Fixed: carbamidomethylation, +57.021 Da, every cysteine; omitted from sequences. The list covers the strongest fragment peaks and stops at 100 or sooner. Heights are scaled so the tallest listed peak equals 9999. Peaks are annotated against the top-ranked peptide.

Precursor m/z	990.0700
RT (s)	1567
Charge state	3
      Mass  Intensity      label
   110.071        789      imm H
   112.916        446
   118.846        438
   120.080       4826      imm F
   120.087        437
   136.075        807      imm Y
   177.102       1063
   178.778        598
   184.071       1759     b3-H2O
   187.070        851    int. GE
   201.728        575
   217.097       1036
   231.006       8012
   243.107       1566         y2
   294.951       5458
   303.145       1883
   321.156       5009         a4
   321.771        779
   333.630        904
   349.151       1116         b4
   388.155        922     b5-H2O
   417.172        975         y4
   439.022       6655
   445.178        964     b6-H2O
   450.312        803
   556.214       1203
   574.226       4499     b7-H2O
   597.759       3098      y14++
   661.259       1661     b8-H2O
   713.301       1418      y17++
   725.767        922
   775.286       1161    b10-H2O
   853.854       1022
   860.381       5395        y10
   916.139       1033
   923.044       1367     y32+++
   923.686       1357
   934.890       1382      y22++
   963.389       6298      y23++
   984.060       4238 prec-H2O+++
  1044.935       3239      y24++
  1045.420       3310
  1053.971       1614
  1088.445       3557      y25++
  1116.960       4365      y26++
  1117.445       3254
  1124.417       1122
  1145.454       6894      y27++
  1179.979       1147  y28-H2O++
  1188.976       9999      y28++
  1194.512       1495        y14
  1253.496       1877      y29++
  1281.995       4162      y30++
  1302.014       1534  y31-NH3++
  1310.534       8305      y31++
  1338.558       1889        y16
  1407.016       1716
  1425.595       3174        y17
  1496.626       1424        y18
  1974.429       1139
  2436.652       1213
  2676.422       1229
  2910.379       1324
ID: GSGFGGESGGSYGGGEEASGSGGGYGGGSGKSSHS (99%)
Molecular formula: C118H170N38O53
Backbone bonds with an ion: 18 of 34
Protein: Keratin, type I cytoskeletal 9 (KRT9, P35527)
Species: Homo sapiens
Observed mass: 2967.188 Da

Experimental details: Species: Homo sapiens. The experiment used HCD for fragmentation.